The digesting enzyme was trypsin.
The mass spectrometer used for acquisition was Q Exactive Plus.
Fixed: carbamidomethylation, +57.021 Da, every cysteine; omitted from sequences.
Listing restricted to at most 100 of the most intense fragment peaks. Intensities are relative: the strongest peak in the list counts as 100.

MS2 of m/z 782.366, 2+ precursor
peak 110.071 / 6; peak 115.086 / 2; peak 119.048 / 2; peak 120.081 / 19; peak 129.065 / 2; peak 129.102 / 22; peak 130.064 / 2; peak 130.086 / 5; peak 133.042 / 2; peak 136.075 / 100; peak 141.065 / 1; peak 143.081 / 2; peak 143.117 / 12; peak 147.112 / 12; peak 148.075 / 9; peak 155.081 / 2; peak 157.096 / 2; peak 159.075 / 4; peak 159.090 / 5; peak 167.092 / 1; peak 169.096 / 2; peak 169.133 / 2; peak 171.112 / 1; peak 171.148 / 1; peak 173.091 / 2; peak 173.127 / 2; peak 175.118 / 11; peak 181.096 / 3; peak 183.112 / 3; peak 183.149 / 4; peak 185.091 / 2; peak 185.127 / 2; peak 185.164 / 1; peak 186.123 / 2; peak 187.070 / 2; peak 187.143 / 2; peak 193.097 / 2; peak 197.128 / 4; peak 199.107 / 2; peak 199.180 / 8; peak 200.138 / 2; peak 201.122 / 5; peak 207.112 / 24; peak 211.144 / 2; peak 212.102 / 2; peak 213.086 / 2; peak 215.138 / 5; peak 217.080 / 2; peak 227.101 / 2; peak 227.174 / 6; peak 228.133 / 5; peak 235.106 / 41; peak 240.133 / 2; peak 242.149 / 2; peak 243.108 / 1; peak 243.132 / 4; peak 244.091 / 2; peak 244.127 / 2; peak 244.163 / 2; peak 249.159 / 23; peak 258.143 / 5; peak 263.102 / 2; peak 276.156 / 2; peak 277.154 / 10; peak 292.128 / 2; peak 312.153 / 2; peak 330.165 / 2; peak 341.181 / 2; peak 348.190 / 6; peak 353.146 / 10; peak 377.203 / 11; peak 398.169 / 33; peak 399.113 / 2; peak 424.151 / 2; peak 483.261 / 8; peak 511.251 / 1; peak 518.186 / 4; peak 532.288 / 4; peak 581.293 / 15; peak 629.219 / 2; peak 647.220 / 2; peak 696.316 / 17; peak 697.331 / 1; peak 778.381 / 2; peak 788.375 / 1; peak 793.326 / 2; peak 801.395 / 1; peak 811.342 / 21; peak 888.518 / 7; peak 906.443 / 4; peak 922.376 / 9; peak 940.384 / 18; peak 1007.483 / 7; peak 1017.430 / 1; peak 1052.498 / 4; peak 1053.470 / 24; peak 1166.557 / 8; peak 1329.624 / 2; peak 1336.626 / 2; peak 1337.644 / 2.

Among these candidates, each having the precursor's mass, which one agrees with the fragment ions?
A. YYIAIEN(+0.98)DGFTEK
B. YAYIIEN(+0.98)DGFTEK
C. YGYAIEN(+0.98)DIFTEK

Choose B, YAYIIEN(+0.98)DGFTEK. b and y ions matched to peaks: 9 for A, 13 for B and 4 for C.

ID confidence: 99%
Marked peaks: 136.075 = imm(Y) | 235.106 = b(2) | 398.169 = b(3) | 1053.470 = y(9) | 207.112 = a(2) | 249.159 = int(YI-CO) | 129.102 = y(1)-H2O | 811.342 = y(7) | 120.081 = imm(F) | 940.384 = y(8) | 696.316 = y(6) | 581.293 = y(5) | 147.112 = y(1) | 377.203 = y(3) | 277.154 = int(YI) | 922.376 = y(8)-H2O | 199.180 = int(II-CO) | 483.261 = a(4) | 1166.557 = y(10) | 227.174 = int(II) | 348.190 = int(AYI) | 130.086 = y(1)-NH3 | 215.138 = int(IE-CO) | 258.143 = y(2)-H2O | 243.132 = int(IE) | 1329.624 = y(11) | 276.156 = y(2) | 793.326 = y(7)-H2O | 511.251 = b(4)